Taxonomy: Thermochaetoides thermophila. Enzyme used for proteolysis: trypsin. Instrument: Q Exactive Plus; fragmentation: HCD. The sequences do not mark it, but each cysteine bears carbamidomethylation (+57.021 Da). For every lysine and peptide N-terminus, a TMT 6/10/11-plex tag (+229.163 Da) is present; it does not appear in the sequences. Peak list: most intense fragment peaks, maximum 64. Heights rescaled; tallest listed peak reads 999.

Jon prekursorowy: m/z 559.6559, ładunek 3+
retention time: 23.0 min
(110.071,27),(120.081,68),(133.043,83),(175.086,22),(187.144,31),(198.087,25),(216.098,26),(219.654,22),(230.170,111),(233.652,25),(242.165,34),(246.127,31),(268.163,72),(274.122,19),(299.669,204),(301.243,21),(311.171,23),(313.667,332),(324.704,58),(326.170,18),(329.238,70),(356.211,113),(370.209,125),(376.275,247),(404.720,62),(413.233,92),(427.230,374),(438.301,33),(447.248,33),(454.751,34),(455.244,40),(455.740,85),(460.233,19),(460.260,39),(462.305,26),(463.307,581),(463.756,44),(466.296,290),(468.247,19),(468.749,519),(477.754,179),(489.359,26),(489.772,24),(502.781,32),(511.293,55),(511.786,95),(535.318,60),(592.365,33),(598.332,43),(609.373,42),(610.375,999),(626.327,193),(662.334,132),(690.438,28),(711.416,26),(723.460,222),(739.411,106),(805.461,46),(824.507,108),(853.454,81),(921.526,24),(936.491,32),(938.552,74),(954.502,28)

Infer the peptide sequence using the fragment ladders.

In neutral form, the 3+ precursor at m/z 559.6559 has a mass of 1675.946 Da.

y-ion ladder, read starting at the C-terminus, from H2O plus a proton (19.018):
y1 376.275: +357.257 = K(+229.16)
y2 463.307: +87.032 = S
y3 610.375: +147.068 = F
y4 723.460: +113.085 = L/I
y5 824.507: +101.047 = T
y6 938.552: +114.045 = N
Last y ion to whole peptide (MH+): 738.40 = an unresolved gap

b series, read from the N-terminus, starting from a proton (1.007):
b1 329.238: +328.231 = V with the terminal +229.16
b2 466.296: +137.058 = H
b3 626.327: +160.031 = C(+57.02)
b4 739.411: +113.084 = L/I
b5 853.454: +114.043 = N
b6 954.502: +101.048 = T

Matched to VHCLNTLFSK, 1675.949 Da calc. These steps cannot tell L from I.

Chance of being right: 99%
Annotation: 376.275 = y1; 463.307 = y2; 610.375 = y3; 723.460 = y4; 824.507 = y5; 938.552 = y6; 329.238 = b1; 466.296 = b2; 233.652 = b2 2+; 626.327 = b3; 313.667 = b3 2+; 739.411 = b4; 370.209 = b4 2+; 853.454 = b5; 427.230 = b5 2+; 954.502 = b6; 477.754 = b6 2+; 592.365 = y3-H2O; 921.526 = y6-NH3; 936.491 = b6-H2O; 468.749 = b6-H2O 2+; 301.243 = a1; 438.301 = a2; 598.332 = a3; 711.416 = a4; 198.087 = int NT-H2O; 216.098 = int NT; 246.127 = int CL-CO; 274.122 = int CL; 110.071 = Imm-H; 120.081 = Imm-F; 133.043 = Imm-C(cam); 230.170 = whole tag